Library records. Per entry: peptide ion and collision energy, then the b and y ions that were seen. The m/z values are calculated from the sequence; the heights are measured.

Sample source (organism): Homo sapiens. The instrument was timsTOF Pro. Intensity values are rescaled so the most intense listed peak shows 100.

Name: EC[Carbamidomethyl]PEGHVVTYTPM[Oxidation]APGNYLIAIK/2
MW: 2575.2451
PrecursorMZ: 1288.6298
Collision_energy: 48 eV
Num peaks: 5
331.234 92 y3
809.325 83 b7
908.393 100 b8
988.583 58 y9
1009.441 38 b9

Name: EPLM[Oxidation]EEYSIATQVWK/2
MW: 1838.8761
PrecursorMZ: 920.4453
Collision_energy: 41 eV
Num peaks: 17
227.103 82 b2
333.192 57 y2
340.187 34 b3
432.261 56 y3
560.319 54 y4
616.265 37 b5
661.367 56 y5
732.404 100 y6
745.307 38 b6
845.488 75 y7
908.371 48 b7
932.520 25 y8
1095.583 25 y9
1108.487 61 b9
1179.524 11 b10
1224.626 46 y10
1353.668 11 y11

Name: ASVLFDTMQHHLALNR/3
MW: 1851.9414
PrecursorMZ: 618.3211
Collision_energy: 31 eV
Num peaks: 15
258.145 71 b3
362.217 66 y6^2+
371.229 40 b4
402.246 69 y3
430.746 55 y7^2+
473.283 39 y4
494.775 46 y8^2+
586.367 100 y5
610.819 71 y10^2+
668.333 75 y11^2+
723.426 56 y6
741.867 69 y12^2+
798.409 73 y13^2+
860.485 56 y7
988.544 52 y8

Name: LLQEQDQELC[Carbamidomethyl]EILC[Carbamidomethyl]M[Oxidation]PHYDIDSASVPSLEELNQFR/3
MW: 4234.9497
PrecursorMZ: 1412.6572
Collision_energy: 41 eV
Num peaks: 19
450.246 45 y3
564.289 58 y4
616.817 100 y10^2+
677.373 51 y5
727.362 14 b6
935.458 13 y7
984.463 29 b8
1097.547 38 b9
1135.574 39 y9
1159.019 31 b18^2+
1159.058 47 y20^2+
1232.627 35 y10
1257.578 14 b10
1273.074 57 b20^2+
1330.588 47 b21^2+
1386.621 62 b11
1418.727 91 y12
1502.672 58 b25^2+
1626.754 60 y27^2+